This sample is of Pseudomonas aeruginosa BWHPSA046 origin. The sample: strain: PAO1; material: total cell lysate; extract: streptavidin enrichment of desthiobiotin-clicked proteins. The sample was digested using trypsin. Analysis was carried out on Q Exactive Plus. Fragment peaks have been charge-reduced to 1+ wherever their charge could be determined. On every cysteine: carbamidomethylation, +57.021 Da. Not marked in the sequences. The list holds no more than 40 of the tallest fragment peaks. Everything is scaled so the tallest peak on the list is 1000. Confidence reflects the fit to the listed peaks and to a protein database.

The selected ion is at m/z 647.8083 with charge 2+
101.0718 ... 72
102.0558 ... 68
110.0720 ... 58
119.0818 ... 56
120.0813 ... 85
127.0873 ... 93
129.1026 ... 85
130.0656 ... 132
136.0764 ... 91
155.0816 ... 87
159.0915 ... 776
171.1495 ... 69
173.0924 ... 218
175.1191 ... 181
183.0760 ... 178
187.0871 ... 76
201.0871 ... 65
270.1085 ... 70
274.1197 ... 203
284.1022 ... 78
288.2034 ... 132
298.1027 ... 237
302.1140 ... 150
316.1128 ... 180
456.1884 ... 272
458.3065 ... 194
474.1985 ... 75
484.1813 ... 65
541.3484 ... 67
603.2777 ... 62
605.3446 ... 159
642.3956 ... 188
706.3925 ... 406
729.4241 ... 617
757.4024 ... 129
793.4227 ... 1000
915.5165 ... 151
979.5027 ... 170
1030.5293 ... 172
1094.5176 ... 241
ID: EADWSTM[Oxidation]GLLR
Conf.: 0.99
Alternative assignments: none close
PTMs: oxidation on M7 | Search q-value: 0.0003 | Organism: Pseudomonas aeruginosa | Order not shown by the fragments: E1-A2, G8-L9
Matched peaks: 102.0558 -> a_1+, 159.0915 -> W immonium, 173.0924 -> a_2+, 175.1191 -> y_1+, 183.0760 -> b_2-H2O+, 201.0871 -> b_2+, 274.1197 -> internal-WS, 288.2034 -> y_2+, 298.1027 -> b_3-H2O+, 302.1140 -> internal-DW, 316.1128 -> b_3+, 458.3065 -> y_4+, 484.1813 -> b_4-H2O+, 541.3484 -> y_5-CH4SO+, 605.3446 -> y_5+, 642.3956 -> y_6-CH4SO+, 706.3925 -> y_6+, 729.4241 -> y_7-CH4SO+, 793.4227 -> y_7+, 979.5027 -> y_8+, 1030.5293 -> y_9-CH4SO+